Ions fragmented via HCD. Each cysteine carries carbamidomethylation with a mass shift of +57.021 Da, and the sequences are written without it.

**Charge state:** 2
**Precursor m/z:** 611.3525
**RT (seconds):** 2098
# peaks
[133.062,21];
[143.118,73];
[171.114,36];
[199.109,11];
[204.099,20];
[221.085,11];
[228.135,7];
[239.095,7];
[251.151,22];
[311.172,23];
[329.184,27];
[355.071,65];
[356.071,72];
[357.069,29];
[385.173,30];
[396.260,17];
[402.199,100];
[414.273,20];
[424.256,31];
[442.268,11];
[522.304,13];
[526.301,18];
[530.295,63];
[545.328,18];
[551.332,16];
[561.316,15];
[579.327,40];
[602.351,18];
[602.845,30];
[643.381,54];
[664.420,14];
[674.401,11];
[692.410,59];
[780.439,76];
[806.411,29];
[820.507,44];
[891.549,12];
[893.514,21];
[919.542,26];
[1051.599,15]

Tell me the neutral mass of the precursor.
1220.690 Da; that is (m/z − 1.00728) times 2.

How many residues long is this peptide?
Residues: 12.

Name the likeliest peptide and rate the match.
#1 GIGTLHLKPTAN - high

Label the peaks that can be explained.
{"133.062": "y1", "143.118": "a2", "171.114": "b2", "199.109": "internal PT", "204.099": "y2", "228.135": "b3", "251.151": "internal LH", "311.172": "b4-H2O", "329.184": "b4", "385.173": "y4-NH3", "402.199": "y4", "414.273": "a5", "424.256": "b5-H2O", "442.268": "b5", "526.301": "y10^2", "530.295": "y5", "545.328": "b11^2", "551.332": "a6", "561.316": "b6-H2O", "579.327": "b6", "602.351": "p-H2O^2", "602.845": "p-NH3^2", "643.381": "y6", "664.420": "a7", "674.401": "b7-H2O", "692.410": "b7", "780.439": "y7", "820.507": "b8", "1051.599": "y10"}

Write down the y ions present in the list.
y1, y2, y4, y5, y6, y7 and y10.